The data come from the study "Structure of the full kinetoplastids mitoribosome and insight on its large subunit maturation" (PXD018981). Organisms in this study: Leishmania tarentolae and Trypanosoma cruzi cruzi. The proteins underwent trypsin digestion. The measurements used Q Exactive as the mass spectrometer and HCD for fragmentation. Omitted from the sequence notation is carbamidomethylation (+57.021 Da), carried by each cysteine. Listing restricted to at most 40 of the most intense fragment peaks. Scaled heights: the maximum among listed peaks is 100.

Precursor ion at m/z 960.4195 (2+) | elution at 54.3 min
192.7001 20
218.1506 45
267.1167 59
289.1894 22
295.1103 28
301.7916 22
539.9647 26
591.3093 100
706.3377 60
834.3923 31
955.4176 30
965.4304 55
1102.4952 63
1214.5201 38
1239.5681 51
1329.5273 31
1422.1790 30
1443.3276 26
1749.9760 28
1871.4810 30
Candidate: MYADSIHHMGAN[Deamidated]GSGTAAK
Reliability: 99%
PTMs: deamidation on N12; Share of listed intensity explained: 77%; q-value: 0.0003; Source protein: Dehydrogenase-like protein (LtaPh_2510800, A0A640KNF0); Protein positions: 171-189; Species: Leishmania tarentolae; Precursor neutral mass: 1918.824 Da; Order not shown by the fragments: M1-Y2, A3-I6, G10-A11, G13-T16, A18-K19
Identified fragments:
* 218.1506 = y2
* 267.1167 = a2
* 289.1894 = y3
* 295.1103 = b2
* 591.3093 = y7
* 706.3377 = y8
* 834.3923 = y10
* 955.4176 = b8
* 965.4304 = y11
* 1102.4952 = y12
* 1214.5201 = b11
* 1239.5681 = y13
* 1329.5273 = b12